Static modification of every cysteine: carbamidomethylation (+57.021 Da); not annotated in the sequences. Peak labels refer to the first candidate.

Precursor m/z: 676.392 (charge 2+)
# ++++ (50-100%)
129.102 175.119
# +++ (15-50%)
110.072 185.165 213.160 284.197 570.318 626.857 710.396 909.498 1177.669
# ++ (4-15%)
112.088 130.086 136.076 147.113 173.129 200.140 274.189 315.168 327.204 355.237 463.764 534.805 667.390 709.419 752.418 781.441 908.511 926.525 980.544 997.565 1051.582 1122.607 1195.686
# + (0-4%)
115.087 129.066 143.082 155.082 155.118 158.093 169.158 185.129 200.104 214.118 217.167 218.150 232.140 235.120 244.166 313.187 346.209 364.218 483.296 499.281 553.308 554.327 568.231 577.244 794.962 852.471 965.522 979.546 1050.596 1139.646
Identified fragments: 175.119 y1 +R | 926.525 y9 | 463.764 y9++ | 997.565 y10 +A | 499.281 y10++ | 534.805 y11++ +A | 1139.646 y12 +A | 570.318 y12++ | 626.857 y13++ +L | 213.160 b2 +VL | 284.197 b3 +A | 355.237 b4 +A | 483.296 b6 +AG | 554.327 b7 +A | 1177.669 b13 | 158.093 y1-NH3 | 709.419 y6-H2O | 710.396 y6-NH3 | 781.441 y7-NH3 | 852.471 y8-NH3 | 908.511 y9-H2O | 909.498 y9-NH3 | 979.546 y10-H2O | 980.544 y10-NH3 | 1050.596 y11-H2O | 1051.582 y11-NH3 | 1122.607 y12-NH3 | 185.165 a2 | 667.390 parent-H2O++ | 115.087 AA-CO internal | 129.066 AG internal | 143.082 AA internal | 185.129 LA internal | 200.104 AAG internal | 214.118 AAA internal | 327.204 LAAA internal | 553.308 PARLD internal | 112.088 imm. R-NH3
Shortlist:
#1 VLAAAGAAPARLDR, 99%
Modifications: none | Formula: C58H102N20O17 | Calculated monoisotopic mass: 1350.7732 Da | Backbone bonds with an ion: 8 of 13 | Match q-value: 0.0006 | From protein: PBP domain-containing protein (FRAAL4947, Q0RG01) | Taxon: Frankia alni | Residues whose order the peaks leave open: A8-D13

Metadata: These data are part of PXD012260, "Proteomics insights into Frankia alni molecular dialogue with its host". Sample organism: Frankia alni ACN14a. Sample conditions: strain: ACN14a. Digestion: trypsin. These spectra were measured on Q Exactive.